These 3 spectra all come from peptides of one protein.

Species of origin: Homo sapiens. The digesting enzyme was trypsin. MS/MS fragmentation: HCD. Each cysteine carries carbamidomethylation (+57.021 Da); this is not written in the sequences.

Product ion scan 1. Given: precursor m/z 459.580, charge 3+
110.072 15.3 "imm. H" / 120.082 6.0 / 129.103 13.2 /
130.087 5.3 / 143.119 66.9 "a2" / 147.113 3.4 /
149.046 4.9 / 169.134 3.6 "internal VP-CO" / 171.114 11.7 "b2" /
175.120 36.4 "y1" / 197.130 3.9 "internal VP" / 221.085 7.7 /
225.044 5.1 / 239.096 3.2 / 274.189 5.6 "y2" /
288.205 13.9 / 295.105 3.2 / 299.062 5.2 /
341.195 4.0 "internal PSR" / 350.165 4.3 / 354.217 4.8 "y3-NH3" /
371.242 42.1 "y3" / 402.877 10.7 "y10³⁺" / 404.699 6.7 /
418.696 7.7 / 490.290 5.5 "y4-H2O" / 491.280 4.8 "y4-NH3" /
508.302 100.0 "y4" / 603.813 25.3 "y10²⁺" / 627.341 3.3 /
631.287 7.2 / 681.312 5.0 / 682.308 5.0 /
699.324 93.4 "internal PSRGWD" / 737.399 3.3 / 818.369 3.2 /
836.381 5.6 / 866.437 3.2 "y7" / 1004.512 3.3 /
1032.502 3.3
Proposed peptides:
1. AVPSRGWDHPVR	almost certain, 99%

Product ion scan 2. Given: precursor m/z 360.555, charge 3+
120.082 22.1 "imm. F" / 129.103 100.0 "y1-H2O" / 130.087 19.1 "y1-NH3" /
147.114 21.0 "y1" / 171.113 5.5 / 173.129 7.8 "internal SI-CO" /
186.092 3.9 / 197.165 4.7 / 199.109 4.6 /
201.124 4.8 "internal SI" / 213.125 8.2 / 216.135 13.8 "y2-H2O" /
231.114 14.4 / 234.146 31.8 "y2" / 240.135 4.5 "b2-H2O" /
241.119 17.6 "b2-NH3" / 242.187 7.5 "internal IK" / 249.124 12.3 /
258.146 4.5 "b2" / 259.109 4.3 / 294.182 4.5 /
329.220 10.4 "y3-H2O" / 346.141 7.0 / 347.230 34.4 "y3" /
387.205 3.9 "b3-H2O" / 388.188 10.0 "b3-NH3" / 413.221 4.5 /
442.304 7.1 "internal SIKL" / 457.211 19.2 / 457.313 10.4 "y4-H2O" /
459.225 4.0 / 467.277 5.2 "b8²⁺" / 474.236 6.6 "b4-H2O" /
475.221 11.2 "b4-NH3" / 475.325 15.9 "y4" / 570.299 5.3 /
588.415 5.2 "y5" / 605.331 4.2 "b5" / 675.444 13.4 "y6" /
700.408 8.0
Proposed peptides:
1. KEFSIKLSK	almost certain, 99%

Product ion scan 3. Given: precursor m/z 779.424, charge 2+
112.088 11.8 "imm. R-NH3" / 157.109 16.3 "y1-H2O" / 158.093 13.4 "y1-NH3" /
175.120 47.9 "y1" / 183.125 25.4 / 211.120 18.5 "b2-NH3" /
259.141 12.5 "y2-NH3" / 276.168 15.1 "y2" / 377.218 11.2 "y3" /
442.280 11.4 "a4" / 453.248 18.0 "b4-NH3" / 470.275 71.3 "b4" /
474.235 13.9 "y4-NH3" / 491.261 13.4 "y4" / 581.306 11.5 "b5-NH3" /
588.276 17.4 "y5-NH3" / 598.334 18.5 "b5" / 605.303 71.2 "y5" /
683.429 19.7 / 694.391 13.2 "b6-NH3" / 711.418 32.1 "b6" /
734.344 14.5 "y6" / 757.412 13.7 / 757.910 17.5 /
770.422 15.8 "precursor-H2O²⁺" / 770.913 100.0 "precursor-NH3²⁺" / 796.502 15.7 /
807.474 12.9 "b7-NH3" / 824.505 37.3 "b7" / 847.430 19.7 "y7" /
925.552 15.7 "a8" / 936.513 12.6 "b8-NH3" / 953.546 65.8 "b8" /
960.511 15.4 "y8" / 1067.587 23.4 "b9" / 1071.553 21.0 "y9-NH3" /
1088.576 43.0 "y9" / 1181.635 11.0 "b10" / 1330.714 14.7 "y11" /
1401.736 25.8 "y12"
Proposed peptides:
1. RALEQLLENNTTR	almost certain, 99%

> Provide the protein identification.
Zinc finger FYVE domain-containing protein 1 (ZFYVE1, Q9HBF4).

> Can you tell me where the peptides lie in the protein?
RALEQLLENNTTR (376-388), KEFSIKLSK (726-734), AVPSRGWDHPVR (754-765).

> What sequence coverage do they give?
The peptides include 34 of the 777 residues of the protein (4%).